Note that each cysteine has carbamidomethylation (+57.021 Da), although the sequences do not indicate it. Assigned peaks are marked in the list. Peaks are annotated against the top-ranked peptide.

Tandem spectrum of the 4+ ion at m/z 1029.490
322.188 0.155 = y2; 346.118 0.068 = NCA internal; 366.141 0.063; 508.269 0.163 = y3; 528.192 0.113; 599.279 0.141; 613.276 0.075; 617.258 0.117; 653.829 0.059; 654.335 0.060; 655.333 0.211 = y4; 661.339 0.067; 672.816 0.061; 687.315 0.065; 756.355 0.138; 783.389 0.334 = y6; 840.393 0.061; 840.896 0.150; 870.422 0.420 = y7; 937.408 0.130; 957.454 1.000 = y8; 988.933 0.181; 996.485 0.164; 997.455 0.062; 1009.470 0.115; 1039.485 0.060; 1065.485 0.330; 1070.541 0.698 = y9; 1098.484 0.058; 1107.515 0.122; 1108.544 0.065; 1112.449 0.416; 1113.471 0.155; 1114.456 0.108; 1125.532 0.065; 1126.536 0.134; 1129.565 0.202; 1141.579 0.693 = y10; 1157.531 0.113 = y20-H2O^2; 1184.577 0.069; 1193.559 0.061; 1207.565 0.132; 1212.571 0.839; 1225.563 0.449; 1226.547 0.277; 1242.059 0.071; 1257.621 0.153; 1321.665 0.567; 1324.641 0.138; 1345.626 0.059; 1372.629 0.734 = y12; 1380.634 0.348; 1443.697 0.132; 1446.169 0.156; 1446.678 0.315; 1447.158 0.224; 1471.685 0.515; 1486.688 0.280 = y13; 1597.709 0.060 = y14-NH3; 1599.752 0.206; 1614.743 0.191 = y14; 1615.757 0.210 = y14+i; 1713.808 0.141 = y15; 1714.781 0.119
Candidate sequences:
#1 [Acetyl]-SLSYHSGQKFSTFDRDQDLFVQNCAALSSGAFWFR: 0.90
Molecular formula: C185H264N50O56S
Theoretical neutral mass: 4113.9068 Da
Intensity explained: 40%
Protein: Microfibril-associated glycoprotein 4 (MFAP4, P55083)
Position in protein: 176-210
Organism: Homo sapiens
Order taken from the database: S1-F20, C24-A25, G30-A31, F34-R35

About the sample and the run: In terms of species, the sample is from Homo sapiens. Sample details: material: saphenous vein tissue; clinical group: normal saphenous vein; extract: 4 M guanidine hydrochloride extract. Precursor fragmentation: HCD.